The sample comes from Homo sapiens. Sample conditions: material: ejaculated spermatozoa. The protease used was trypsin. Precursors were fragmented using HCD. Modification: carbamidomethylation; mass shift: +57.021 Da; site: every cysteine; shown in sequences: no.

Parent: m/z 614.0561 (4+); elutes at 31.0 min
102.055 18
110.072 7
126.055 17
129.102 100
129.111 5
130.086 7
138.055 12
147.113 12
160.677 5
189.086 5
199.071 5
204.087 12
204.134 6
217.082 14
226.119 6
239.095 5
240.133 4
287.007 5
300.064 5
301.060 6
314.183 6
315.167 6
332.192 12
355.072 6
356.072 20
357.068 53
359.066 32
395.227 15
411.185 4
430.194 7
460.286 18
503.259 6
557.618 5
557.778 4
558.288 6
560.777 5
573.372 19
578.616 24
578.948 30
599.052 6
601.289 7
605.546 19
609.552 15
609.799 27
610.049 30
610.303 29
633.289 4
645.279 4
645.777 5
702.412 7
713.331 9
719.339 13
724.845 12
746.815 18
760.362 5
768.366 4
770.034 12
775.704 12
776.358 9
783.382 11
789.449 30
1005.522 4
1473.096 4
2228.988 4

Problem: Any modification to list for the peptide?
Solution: None to report.

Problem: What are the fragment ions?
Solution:
- E immonium, 102.055
- y1-H2O+, 129.102
- y1-NH3+, 130.086
- y1+, 147.113
- y2+, 204.134
- y3-H2O+, 314.183
- b3+, 315.167
- y3+, 332.192
- y7++, 395.227
- b4+, 430.194
- y4+, 460.286
- y9++, 503.259
- b10-NH3++, 557.778
- b5+, 558.288
- y10++, 560.777
- y5+, 573.372
- precursor-H2O++++, 609.552
- precursor-NH3++++, 609.799
- precursor-NH3++++ isotope, 610.049
- precursor-NH3++++ 2nd isotope, 610.303
- y6+, 702.412
- y13++, 719.339
- b13++, 724.845
- b14++, 768.366
- y21+++, 775.704
- y14++, 783.382
- y7+, 789.449
- y9+, 1005.522

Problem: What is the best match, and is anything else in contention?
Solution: KGEDKTTQKDTTDSESELKQGK
Est. probability: 0.99
Also possible: none close

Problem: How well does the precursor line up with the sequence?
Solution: The computed m/z is 614.0555; the error is therefore +1.0 ppm.

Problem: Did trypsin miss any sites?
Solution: Cleavage did not occur after K1, K5, K9 and K19; the total is 4.

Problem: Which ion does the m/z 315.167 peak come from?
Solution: m/z 315.167 is b3+: the first 3 residues (KGE), charge 1+.

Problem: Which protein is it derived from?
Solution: Cylicin-2 (CYLC2, Q14093), residues 117 to 138.